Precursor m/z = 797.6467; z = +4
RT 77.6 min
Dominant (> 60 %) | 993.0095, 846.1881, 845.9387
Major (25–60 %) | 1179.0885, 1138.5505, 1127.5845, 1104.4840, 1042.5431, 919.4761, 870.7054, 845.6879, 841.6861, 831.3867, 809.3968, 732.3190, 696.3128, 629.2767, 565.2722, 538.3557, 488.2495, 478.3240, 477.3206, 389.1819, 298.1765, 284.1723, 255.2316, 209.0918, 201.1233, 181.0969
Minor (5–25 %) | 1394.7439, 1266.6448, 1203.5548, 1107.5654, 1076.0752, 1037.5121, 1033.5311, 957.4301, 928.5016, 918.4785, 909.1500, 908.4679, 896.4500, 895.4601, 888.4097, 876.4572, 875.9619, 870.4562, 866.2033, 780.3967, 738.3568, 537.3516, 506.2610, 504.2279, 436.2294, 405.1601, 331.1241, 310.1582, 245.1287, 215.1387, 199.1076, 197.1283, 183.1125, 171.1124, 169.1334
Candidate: VPFC[Carbamidomethyl]PMVGSEVFSNEIKKTEVLMENFR (prob. 0.95)
Molecular formula: C142H223N35O42S3
Error: +0.8 ppm
Share of listed intensity explained: 43%
Backbone bonds with an ion: 18 of 26
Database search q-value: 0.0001
Source protein: RuvB-like helicase 1 (pont, Q9VH07)
Location: 91-117
Protein's organism: Drosophila melanogaster
Precursor neutral mass: 3186.558 Da
Residues the ladder does not order: V1-P2, F3-C4, P5-M6, S9-E10, N14-I16, N25-R27
Explained peaks:
ion	m/z
y3	436.23
y4	565.27
y5	696.31
y6	809.40
y7	908.47
y8	1037.51
y9	1138.55
y10	1266.64
y11	1394.74
y14^2+	875.96
y15^2+	919.48
y16^2+	993.01
y17^2+	1042.54
y20^2+	1179.09
y23^3+	895.46
b2	197.13
b4	504.23
b6	732.32
b7	831.39
b8	888.41
b10	1104.48
b11	1203.55
y17-H2O^2+	1033.53
b9-H2O	957.43
a2	169.13
int. SNE	331.12
int. PFC[Carbamidomethyl]	405.16
y14^2+ M+1	876.46

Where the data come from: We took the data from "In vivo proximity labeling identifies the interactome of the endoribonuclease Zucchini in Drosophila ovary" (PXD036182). The material is from Drosophila melanogaster. Sample details: material: ovary; genotype: transgenic Zucchini-TurboID; treatment: bait: Zucchini-TurboID; extract: streptavidin-enriched biotinylated peptides. Cleaved with trypsin. Acquired on Orbitrap Eclipse with HCD.